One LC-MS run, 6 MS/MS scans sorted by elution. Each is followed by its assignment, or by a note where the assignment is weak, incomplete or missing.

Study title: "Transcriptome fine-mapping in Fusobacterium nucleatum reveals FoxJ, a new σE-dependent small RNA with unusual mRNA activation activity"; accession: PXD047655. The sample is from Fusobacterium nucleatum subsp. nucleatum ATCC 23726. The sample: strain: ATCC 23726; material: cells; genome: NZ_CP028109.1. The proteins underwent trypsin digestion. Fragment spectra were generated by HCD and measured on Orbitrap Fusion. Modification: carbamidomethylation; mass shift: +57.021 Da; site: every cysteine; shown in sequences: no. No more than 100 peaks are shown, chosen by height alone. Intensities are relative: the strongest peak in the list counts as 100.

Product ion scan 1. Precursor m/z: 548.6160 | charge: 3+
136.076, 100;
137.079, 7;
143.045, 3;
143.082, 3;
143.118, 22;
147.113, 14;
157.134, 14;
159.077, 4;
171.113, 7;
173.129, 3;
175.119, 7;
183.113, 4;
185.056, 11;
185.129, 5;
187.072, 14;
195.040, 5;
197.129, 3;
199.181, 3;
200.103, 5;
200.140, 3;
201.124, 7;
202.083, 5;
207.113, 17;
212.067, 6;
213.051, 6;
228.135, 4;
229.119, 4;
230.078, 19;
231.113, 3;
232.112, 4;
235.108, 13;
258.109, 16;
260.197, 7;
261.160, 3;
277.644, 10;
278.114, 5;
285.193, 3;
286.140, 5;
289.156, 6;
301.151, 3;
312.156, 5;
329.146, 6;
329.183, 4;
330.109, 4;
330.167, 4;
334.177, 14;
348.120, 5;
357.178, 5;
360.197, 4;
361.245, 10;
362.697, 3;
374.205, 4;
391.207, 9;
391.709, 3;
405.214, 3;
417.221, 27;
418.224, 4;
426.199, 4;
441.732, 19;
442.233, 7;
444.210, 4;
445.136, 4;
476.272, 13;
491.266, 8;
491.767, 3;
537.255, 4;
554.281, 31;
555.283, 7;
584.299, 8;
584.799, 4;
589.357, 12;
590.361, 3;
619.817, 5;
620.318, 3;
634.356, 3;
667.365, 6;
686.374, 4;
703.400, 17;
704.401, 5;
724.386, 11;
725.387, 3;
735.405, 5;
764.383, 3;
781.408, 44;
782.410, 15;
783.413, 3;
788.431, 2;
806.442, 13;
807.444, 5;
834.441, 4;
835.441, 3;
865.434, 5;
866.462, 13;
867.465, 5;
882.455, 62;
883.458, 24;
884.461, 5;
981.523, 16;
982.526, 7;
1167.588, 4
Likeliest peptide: no confident match
Seems to contain ions of: GLYAAGEVTGGIHGANR [z=3] - 171.113 = b2; 175.119 = y1; 334.177 = b3; 360.197 = y3; 405.214 = b4; 417.221 = y4; 554.281 = y5; 667.365 = y6; 724.386 = y7; 781.408 = y8; 882.455 = y9; 981.523 = y10; 1167.588 = y12

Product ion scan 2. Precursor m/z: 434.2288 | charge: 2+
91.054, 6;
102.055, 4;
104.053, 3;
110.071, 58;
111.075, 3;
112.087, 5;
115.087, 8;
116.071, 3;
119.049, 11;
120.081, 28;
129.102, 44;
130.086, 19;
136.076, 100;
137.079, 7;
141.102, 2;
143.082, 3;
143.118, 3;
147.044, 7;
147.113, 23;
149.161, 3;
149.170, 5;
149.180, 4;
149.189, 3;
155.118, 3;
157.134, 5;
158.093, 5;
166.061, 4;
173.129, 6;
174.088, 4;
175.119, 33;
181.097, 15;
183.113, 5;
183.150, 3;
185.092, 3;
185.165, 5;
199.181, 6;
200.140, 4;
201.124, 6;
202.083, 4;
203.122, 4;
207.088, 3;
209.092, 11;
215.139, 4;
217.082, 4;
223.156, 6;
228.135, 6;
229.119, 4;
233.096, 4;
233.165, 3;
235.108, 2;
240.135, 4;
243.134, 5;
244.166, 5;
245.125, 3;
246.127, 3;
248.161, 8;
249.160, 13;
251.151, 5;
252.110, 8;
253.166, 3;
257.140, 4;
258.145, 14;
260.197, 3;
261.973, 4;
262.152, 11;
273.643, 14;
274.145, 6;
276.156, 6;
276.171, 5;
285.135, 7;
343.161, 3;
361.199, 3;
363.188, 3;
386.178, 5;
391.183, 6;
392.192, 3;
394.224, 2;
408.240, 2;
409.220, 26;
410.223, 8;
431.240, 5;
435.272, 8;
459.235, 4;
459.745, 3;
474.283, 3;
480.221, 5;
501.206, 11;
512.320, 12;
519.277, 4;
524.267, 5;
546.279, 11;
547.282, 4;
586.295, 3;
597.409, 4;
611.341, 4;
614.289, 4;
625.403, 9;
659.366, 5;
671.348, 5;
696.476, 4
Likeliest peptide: [Gln->pyro-Glu]-QPIHFSR (fair)
Fragment assignments: 110.071 = imm(H); 175.119 = y1; 120.081 = imm(F); 409.220 = y3; 181.097 = a2; 273.643 = y4^2; 209.092 = b2; 262.152 = y2; 546.279 = y4; 410.223 = y3+i; 274.145 = y4^2+i; 158.093 = y1-NH3; 659.366 = y5; 431.240 = a4; 112.087 = imm(R-NH3); 547.282 = y4+i; 459.235 = b4; 111.075 = imm(H)+i; 245.125 = y2-NH3; 392.192 = y3-NH3

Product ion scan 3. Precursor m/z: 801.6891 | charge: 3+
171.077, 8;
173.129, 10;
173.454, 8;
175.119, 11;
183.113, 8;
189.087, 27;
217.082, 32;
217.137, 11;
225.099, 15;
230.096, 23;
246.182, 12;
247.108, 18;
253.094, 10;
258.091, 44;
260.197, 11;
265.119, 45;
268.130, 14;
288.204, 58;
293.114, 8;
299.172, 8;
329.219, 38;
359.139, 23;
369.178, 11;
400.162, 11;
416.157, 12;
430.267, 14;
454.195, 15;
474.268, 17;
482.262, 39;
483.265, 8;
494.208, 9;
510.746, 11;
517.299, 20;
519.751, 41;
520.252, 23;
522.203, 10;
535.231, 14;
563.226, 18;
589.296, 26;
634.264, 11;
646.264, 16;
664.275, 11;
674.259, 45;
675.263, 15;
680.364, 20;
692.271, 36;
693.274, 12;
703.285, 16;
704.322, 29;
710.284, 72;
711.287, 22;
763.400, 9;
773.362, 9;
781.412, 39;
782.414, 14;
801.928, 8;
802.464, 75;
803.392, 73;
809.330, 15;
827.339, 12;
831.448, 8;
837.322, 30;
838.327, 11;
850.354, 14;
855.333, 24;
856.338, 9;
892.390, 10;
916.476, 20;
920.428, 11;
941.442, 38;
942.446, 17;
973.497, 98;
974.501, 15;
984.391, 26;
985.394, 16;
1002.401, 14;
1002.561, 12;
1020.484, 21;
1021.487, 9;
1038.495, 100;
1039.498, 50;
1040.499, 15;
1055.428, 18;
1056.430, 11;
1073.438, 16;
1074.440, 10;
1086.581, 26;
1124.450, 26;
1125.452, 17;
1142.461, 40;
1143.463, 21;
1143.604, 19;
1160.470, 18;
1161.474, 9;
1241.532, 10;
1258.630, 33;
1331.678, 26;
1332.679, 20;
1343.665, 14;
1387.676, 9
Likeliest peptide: no confident match

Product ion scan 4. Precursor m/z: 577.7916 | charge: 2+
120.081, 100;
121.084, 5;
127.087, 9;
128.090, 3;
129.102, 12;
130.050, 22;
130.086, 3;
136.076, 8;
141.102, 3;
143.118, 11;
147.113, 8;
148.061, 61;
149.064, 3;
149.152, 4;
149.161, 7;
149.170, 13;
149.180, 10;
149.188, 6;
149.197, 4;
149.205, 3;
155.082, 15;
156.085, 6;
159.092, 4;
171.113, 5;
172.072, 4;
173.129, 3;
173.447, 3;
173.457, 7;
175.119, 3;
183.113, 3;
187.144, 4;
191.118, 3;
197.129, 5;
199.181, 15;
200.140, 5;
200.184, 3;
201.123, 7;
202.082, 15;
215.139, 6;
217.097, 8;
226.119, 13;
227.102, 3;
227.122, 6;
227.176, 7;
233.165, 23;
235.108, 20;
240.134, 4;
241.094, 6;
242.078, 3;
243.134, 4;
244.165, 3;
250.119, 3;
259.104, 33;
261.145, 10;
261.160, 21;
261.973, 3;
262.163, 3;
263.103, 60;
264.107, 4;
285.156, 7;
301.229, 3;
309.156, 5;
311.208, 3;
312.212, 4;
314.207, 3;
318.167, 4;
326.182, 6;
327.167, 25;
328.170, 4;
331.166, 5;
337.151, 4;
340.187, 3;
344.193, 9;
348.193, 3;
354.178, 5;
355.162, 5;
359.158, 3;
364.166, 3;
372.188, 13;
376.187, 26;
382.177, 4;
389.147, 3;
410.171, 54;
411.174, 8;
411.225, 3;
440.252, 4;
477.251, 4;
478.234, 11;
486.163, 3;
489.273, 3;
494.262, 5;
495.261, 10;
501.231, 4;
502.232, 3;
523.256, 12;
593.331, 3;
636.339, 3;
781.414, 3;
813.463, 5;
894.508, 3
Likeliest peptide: FDFLISNGLE (good)
Explained intensity: 51%
Fragment assignments: 120.081 = imm(F); 148.061 = y1; 263.103 = b2; 410.171 = b3; 259.104 = internal-SNG; 376.187 = internal-DFL; 130.050 = y1-H2O; 235.108 = a2; 372.188 = internal-ISNG; 523.256 = b4; 495.261 = a4; 261.145 = y2; 411.174 = b3+i; 285.156 = internal-NGL; 241.094 = internal-SNG-H2O; 121.084 = imm(F)+i; 264.107 = b2+i; 243.134 = y2-H2O; 501.231 = y5-H2O; 382.177 = a3; 318.167 = y3; 636.339 = b5; 149.064 = y1+i; 314.207 = internal-LIS; 489.273 = internal-DFLI

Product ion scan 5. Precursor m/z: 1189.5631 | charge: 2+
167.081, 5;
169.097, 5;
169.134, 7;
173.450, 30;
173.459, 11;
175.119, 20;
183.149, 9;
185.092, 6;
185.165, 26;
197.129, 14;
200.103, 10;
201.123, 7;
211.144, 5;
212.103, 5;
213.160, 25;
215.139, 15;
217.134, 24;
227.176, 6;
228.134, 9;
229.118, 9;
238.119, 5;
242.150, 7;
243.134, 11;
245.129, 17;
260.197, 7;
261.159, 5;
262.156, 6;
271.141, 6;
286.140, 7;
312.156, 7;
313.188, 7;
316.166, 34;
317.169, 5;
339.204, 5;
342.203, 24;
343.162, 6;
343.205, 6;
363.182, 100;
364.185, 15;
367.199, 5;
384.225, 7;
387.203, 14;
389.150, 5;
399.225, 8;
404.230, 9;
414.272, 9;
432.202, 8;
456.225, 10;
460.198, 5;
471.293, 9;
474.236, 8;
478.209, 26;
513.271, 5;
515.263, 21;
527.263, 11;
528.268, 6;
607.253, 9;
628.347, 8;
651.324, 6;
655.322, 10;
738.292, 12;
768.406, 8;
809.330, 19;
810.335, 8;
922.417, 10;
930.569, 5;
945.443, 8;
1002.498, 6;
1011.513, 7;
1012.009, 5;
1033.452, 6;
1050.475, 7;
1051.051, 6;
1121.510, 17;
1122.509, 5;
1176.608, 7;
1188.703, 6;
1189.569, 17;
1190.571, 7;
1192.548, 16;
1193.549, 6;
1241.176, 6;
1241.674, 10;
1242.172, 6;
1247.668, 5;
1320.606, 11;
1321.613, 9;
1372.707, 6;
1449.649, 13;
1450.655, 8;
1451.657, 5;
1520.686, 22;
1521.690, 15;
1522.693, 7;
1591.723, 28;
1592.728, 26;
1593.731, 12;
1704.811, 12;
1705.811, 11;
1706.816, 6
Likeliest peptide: no peptide assigned

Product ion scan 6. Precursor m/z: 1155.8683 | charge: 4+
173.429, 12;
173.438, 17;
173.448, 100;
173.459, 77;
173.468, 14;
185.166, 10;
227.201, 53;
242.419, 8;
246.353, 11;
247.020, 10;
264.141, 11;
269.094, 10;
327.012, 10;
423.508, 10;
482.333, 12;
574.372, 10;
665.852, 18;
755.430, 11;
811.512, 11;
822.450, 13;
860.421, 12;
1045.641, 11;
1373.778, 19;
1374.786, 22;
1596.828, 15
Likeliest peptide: unidentified